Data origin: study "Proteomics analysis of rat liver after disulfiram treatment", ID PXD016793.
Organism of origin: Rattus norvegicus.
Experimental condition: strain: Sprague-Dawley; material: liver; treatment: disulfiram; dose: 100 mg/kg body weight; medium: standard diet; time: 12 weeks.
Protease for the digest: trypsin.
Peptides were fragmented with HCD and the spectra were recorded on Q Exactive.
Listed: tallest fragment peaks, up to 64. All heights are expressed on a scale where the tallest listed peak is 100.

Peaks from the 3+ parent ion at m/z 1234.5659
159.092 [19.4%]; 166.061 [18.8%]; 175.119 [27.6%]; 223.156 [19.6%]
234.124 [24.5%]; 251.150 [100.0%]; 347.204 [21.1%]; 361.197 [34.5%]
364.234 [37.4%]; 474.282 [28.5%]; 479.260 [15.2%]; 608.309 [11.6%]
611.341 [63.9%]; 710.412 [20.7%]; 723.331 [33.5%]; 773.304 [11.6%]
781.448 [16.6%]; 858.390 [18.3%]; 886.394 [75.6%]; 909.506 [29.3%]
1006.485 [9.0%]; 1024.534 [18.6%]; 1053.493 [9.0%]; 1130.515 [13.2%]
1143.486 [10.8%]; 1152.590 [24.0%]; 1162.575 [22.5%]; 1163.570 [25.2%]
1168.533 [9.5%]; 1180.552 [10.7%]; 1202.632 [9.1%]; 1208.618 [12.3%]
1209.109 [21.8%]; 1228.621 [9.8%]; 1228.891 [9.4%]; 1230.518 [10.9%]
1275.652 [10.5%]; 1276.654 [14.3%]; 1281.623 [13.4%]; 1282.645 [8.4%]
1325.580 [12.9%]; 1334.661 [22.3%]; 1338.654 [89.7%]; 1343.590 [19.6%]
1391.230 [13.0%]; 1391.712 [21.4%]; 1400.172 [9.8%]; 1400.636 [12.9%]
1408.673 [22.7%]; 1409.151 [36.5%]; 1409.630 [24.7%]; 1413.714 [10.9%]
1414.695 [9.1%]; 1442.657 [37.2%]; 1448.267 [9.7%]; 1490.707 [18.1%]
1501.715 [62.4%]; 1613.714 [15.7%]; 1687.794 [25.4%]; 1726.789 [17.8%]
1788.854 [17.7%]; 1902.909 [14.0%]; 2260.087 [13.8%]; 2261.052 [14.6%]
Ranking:
1. LHLDEDYPC[Carbamidomethyl]SLVGNWNTWYGEQDQAVHLWR [99%]
Chemical formula: C167H233N45O50S
Monoisotopic mass: 3700.6794 Da
Share of listed intensity explained: 64%
Protein match: Nipsnap homolog 1 (Nipsnap1, A0A8I6ALY8)
Precursor neutral mass: 3700.676 Da
Ion assignments: 159.09 (Imm-W); 175.12 (y1); 223.16 (a2); 251.15 (b2); 361.20 (y2); 364.23 (b3); 474.28 (y3); 479.26 (b4); 608.31 (b5); 611.34 (y4); 710.41 (y5); 723.33 (b6); 781.45 (y6); 886.39 (b7); 909.51 (y7); 1024.53 (y8); 1130.52 (y18^2); 1143.49 (b9); 1152.59 (y9); 1228.89 (precursor-17^3); 1230.52 (b10); 1281.62 (y10); 1325.58 (b11-18); 1338.65 (y11); 1343.59 (b11); 1442.66 (b12); 1501.72 (y12); 1613.71 (b14); 1687.79 (y13); 1788.85 (y14); 1902.91 (y15)